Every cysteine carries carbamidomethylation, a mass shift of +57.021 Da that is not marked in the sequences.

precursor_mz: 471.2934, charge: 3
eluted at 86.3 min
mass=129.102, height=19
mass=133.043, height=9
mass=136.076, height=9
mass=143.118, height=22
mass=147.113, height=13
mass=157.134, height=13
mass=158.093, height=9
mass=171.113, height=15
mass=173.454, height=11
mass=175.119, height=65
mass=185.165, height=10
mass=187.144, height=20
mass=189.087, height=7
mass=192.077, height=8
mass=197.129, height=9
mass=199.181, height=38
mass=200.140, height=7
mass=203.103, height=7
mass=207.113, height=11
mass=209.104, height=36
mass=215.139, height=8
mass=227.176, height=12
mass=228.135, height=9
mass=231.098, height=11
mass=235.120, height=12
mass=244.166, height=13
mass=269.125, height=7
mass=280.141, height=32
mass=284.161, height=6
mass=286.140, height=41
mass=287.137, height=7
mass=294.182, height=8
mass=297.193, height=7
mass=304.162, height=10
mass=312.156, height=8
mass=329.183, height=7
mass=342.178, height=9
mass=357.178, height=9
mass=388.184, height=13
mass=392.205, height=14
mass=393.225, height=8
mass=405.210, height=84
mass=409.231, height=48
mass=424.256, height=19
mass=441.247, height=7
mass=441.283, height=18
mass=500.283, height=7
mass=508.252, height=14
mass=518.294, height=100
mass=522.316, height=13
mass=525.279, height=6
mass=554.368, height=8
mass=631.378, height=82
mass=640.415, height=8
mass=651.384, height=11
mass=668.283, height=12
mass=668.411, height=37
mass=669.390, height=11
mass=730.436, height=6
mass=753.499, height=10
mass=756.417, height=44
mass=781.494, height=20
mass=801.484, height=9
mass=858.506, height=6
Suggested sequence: KVVNLGGILITER (99%)
Elemental formula: C63H114N18O18
Mass error: +1.8 ppm
Matched intensity: 60%
Bonds covered: 9 of 12
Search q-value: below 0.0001
Protein: Uncharacterized protein (HMPREF0397_0245, D5RAL0)
Location: 87-99
Precursor neutral mass: 1410.858 Da
Peak annotations: 518.294 y4, 405.210 y3, 631.378 y5, 175.119 y1, 199.181 IL-CO internal, 668.411 b7, 143.118 LG-CO internal, 187.144 IT-CO internal, 781.494 b8, 424.256 b4-NH3, 441.283 b4, 171.113 LG internal, 388.184 y3-NH3, 227.176 IL internal, 231.098 TE internal, 651.384 b7-NH3, 304.162 y2, 753.499 a8, 342.178 NLGG internal, 197.129 IT-H2O internal, 801.484 y7, 158.093 y1-NH3, 228.135 NL internal, 215.139 IT internal, 640.415 a7, 554.368 b5, 287.137 y2-NH3, 203.103 TE-CO internal, 297.193 b6-H2O 2+, 500.283 y4-H2O, 200.140 NL-CO internal, 858.506 y8

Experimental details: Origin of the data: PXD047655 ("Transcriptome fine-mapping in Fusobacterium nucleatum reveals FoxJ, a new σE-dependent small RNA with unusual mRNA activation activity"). The material is from Fusobacterium nucleatum subsp. nucleatum ATCC 23726. Conditions of this sample: strain: ATCC 23726; material: cells; genome: NZ_CP028109.1. Cleavage enzyme: trypsin. Note that the data were acquired on Orbitrap Fusion with HCD fragmentation.